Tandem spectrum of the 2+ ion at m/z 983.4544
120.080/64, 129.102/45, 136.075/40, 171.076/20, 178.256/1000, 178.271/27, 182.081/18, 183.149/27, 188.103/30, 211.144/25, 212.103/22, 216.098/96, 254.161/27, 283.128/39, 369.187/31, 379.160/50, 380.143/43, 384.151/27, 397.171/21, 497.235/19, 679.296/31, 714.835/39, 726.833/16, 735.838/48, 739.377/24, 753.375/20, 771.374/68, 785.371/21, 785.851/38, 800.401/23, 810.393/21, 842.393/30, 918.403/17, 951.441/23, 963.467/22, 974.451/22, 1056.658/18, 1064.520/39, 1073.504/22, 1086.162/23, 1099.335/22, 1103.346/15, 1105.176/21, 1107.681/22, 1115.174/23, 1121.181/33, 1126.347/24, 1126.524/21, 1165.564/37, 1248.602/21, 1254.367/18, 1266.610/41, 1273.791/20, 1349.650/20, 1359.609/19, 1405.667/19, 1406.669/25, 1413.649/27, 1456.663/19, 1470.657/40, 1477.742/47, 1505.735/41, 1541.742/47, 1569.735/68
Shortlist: {"LPNGDFRYTTTM[Oxidation]GVNTY": 0.99}
Mods: oxidation on M12 | Chemical formula: C86H128N22O29S | Calculated mass: 1964.8938 Da | Precursor mass error: +0.2 ppm | Protein: Complement C1r subcomponent (C1R, P00736) | Position in protein: 382-398 | Order not fixed by the main ion series: L1-P2, N3-D5, F6-R7
Peak labels: 120.080: immonium F, 136.075: immonium Y, 182.081: y(1), 183.149: a(2), 211.144: b(2), 283.128: y(2), 379.160: y(3)-H2O, 380.143: y(3)-NH3, 384.151: internal PNGD, 397.171: y(3), 497.235: b(5), 726.833: b(13)-H2O²⁺, 735.838: b(13)²⁺, 785.371: b(14)²⁺, 800.401: b(7), 842.393: b(15)²⁺, 918.403: y(16)-NH3²⁺, 963.467: b(8), 974.451: p-H2O²⁺, 1064.520: b(9), 1165.564: b(10), 1248.602: b(11)-H2O, 1266.610: b(11), 1349.650: b(12)-CH4SO, 1405.667: y(12)-CH4SO, 1406.669: b(13)-CH4SO, 1413.649: b(12), 1470.657: b(13), 1505.735: b(14)-CH4SO, 1541.742: a(14), 1569.735: b(14)

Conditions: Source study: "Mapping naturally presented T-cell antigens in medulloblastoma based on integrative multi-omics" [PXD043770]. The sample was sourced from Homo sapiens. Sample conditions: material: brain tumor tissue; clinical group: medulloblastoma; extract: HLA class II immunoprecipitation (Tü39 and L243). No protease digestion was performed before the peptides were measured. Instrument: Orbitrap Fusion Lumos; fragmentation: HCD.